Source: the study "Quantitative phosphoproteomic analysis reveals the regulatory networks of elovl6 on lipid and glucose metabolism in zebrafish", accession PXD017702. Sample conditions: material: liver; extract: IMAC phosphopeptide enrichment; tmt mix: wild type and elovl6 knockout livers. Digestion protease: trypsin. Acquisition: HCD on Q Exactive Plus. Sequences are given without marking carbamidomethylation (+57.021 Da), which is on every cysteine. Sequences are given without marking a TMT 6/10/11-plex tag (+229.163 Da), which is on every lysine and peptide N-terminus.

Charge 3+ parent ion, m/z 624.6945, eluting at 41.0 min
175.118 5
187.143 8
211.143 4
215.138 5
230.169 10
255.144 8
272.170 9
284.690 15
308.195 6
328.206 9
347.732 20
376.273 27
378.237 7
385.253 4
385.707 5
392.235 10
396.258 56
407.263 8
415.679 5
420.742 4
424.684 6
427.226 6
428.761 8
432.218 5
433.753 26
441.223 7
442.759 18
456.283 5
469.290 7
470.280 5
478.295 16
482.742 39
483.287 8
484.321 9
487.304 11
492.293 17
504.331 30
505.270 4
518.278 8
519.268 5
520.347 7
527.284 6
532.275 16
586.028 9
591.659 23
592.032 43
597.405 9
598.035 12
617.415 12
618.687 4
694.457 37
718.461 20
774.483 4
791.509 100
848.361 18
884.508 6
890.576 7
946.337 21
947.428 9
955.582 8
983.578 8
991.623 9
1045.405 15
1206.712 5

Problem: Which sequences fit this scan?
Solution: RLS[Phospho]SQTVPPLVIPR
ID confidence: 0.98

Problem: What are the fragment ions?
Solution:
ion	m/z
y1 +R	175.118
y2 +P	272.170
y3 +I	385.253
y4 +V	484.321
y5 +L	597.405
y6 +P	694.457
y6 2+	347.732
y7 +P	791.509
y7 2+	396.258
y8 +V	890.576
y9 +T	991.623
y11 +SQ	1206.712
b5 2+	441.223
y2-NH3	255.144
y7-NH3	774.483
b3-H3PO4 2+	284.690
b4-H3PO4 2+	328.206
b5-H3PO4 2+	392.235
b5-H2O 2+	432.218
b6-H3PO4	884.508
b6-H3PO4 2+	442.759
b6-H2O 2+	482.742
b7-H3PO4	983.578
b7-H3PO4 2+	492.293
b7-H2O 2+	532.275
prec-H3PO4 3+	592.032
prec-H2O 3+	618.687
int(PL)	211.143
int(PPL)	308.195
int(VPPL)	407.263
int(PPLVI)	520.347
tag ion	230.169

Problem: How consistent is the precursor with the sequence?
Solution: Expected m/z 624.6938; deviation +1.1 ppm.

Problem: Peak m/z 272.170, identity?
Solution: You are looking at y2 at m/z 272.170, which corresponds to the last 2 residues (PR), charge 1+.

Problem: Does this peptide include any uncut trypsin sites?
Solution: Cleavage was missed after R1, for a total of 1.

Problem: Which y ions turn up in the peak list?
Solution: y1, y2, y3, y4, y5, y6, y7, y8, y9 and y11.